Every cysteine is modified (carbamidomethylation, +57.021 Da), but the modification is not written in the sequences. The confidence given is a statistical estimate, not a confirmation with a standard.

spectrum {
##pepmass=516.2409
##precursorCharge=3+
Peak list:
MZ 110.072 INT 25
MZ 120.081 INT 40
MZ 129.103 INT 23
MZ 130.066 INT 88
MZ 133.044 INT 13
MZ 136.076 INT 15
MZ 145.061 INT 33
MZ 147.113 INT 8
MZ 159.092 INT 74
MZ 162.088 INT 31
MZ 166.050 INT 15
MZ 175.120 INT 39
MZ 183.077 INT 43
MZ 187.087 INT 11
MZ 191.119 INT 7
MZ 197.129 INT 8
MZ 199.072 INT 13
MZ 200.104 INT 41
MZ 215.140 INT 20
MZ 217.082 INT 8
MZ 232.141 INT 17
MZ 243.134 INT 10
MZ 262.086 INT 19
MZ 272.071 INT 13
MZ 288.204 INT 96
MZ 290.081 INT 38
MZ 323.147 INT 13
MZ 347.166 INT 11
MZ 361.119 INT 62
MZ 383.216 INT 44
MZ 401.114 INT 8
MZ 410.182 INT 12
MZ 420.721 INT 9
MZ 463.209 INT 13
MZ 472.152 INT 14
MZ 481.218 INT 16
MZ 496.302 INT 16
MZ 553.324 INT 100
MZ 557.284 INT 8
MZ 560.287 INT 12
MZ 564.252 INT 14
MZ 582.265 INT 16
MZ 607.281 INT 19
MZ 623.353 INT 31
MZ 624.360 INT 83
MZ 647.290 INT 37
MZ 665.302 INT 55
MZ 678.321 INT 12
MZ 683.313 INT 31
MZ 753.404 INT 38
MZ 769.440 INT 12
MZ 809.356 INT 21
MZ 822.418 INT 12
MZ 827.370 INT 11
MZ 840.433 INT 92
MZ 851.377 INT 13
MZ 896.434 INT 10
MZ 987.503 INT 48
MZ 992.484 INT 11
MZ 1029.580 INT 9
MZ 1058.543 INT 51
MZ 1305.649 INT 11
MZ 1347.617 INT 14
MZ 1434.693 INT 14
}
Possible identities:
* AQCEAFSEAGLAHR	near certain
PTMs: only the fixed ones
Explained intensity: 53%
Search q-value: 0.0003
Species: Enterobacter cloacae
Observed mass: 1545.701 Da
Assigned peaks: 553.324 is y(5), 840.433 is y(8), 624.360 is y(6), 361.119 is CEA internal, 665.302 is y(12)-H2O^2, 1058.543 is y(10), 987.503 is y(9), 383.216 is y(3), 183.077 is b(2)-NH3, 200.104 is b(2), 120.081 is immonium F, 175.120 is y(1), 290.081 is CE internal, 753.404 is y(7), 110.072 is immonium H, 262.086 is CE-CO internal, 496.302 is y(4), 1347.617 is y(12), 472.152 is b(4)-NH3, 133.044 is immonium C(cam), 199.072 is SE-H2O internal, 272.071 is CE-H2O internal, 822.418 is y(8)-H2O, 420.721 is y(8)^2, 217.082 is SE internal

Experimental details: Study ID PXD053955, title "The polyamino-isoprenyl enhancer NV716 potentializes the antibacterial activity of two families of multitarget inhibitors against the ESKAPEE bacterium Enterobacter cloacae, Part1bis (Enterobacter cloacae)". The biological source of the sample is Enterobacter cloacae. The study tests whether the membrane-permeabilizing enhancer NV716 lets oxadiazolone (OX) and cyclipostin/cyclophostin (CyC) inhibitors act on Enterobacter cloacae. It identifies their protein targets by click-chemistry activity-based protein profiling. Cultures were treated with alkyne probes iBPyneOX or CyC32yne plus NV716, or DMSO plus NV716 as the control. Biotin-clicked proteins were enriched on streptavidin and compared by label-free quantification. Sample details: strain: ATCC 23355; material: cell lysate; extract: streptavidin enrichment of click-labelled proteins. The proteins were cleaved with trypsin. Data were collected on Q Exactive Plus. Where isotope peaks gave a fragment's charge, it was converted to its singly charged m/z.